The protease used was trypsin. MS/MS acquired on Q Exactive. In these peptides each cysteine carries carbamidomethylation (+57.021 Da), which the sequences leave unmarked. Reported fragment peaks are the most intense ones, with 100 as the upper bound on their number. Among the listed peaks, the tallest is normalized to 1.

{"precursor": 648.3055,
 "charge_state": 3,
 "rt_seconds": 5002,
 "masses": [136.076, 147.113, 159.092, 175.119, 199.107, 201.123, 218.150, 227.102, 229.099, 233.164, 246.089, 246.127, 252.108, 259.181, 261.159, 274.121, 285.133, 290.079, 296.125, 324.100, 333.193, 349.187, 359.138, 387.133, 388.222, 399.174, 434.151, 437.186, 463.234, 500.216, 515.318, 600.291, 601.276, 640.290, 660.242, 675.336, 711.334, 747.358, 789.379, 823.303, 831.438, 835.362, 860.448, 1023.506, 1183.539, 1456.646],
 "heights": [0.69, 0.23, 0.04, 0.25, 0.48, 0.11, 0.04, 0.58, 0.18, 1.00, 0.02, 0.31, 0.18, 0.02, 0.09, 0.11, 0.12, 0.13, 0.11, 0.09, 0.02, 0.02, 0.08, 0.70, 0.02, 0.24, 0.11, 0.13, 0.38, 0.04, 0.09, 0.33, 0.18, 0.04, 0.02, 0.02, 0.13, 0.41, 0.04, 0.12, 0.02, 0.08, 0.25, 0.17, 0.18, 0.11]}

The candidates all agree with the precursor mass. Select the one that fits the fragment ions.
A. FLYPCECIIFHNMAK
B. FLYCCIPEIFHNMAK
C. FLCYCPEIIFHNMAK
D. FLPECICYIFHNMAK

FLPECICYIFHNMAK, listed as D. The matched b and y ions number 8 for A, 8 for B, 8 for C and 11 for D.

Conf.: confident
Assignments: [(147.113, "y1"), (218.150, "y2"), (349.187, "y3"), (463.234, "y4"), (600.291, "y5"), (747.358, "y6"), (860.448, "y7"), (1023.506, "y8"), (1183.539, "y9"), (1456.646, "y11"), (261.159, "b2"), (201.123, "y2-NH3"), (233.164, "a2"), (199.107, "internal PE-CO"), (227.102, "internal PE"), (246.089, "internal NM"), (246.127, "internal CI-CO"), (252.108, "internal HN"), (274.121, "internal CI"), (285.133, "internal FH"), (290.079, "internal EC"), (324.100, "internal CY"), (387.133, "internal PEC"), (399.174, "internal FHN"), (434.151, "internal CIC"), (437.186, "internal ICY"), (500.216, "internal LPEC"), (660.242, "internal PECIC"), (136.076, "immonium Y")]